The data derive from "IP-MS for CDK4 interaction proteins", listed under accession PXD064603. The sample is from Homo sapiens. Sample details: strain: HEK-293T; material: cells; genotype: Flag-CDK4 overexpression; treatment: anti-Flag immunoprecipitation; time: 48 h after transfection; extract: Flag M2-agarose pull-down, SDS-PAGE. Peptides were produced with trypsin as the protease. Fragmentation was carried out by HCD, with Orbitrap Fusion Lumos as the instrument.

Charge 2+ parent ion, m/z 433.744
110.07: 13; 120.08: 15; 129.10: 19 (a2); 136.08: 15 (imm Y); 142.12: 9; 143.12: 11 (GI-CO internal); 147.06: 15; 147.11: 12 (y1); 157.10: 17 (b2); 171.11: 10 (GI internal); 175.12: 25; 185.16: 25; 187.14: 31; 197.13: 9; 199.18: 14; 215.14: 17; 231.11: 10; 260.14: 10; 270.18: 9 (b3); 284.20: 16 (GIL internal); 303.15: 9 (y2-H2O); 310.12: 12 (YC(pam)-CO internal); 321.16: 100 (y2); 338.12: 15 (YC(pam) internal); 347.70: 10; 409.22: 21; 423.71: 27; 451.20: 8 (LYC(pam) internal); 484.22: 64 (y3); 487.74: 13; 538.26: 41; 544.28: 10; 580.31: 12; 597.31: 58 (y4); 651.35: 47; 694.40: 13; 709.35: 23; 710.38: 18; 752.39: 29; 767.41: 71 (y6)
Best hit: VGILYC(pam)K (90%)
Modifications: propionamide on C6 | Monoisotopic mass: 865.4732 Da | Backbone bonds with an ion: 6 of 6 | From protein: Signal-induced proliferation-associated 1-like protein 3 (SIPA1L3, O60292) | Protein's organism: Homo sapiens | Precursor neutral mass: 865.473 Da